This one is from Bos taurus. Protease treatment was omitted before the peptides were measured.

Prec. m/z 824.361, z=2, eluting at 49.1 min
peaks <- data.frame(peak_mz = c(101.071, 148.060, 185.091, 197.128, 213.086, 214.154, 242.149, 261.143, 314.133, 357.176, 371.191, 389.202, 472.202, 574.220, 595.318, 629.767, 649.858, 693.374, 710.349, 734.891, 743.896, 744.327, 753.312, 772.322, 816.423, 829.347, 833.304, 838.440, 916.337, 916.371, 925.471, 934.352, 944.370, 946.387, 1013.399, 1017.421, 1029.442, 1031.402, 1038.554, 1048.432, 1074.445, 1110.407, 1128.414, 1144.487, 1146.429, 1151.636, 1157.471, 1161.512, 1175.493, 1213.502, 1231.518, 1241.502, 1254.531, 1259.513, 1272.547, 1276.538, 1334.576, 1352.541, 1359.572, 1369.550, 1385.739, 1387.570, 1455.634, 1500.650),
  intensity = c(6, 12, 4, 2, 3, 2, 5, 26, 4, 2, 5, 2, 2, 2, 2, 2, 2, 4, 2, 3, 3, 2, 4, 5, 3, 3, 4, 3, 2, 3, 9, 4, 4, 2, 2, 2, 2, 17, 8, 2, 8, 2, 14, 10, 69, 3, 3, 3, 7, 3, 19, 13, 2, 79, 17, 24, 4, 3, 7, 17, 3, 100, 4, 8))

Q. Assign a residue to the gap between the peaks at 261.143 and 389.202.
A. The spacing comes out at 128.059. That corresponds to glutamine (Q), residue mass 128.059.

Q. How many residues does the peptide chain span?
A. Residues: 15.

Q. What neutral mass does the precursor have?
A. Applying (m/z − 1.00728) × 2 yields 1646.707 Da.

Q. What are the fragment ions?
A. 148.06 = y1 +E; 261.14 = y2 +L; 389.20 = y3 +Q; 1334.58 = y12; 213.09 = b2 +DP; 314.13 = b3 +T; 472.20 = b5 +GT; 772.32 = b7 +YH; 829.35 = b8 +G; 944.37 = b9 +D; 1031.40 = b10 +S; 1146.43 = b11 +D; 1259.51 = b12 +L; 1387.57 = b13 +Q; 1500.65 = b14 +L; 371.19 = y3-H2O; 1013.40 = b10-H2O; 1128.41 = b11-H2O; 1241.50 = b12-H2O; 1369.55 = b13-H2O; 185.09 = a2; 744.33 = a7; 916.37 = a9; 1231.52 = a12; 1359.57 = a13; 214.15 = internal-LQ-CO; 242.15 = internal-LQ; 357.18 = internal-DLQ; 101.07 = Q immonium

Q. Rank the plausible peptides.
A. DPTGTYHGDSDLQLE (confidence 99%)

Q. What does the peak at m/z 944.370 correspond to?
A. mz=944.370; ion=b9; description=the first 9 residues (DPTGTYHGD), charge 1+

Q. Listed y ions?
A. y1, y2, y3 and y12.

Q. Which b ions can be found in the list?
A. b2, b3, b5, b7, b8, b9, b10, b11, b12, b13 and b14.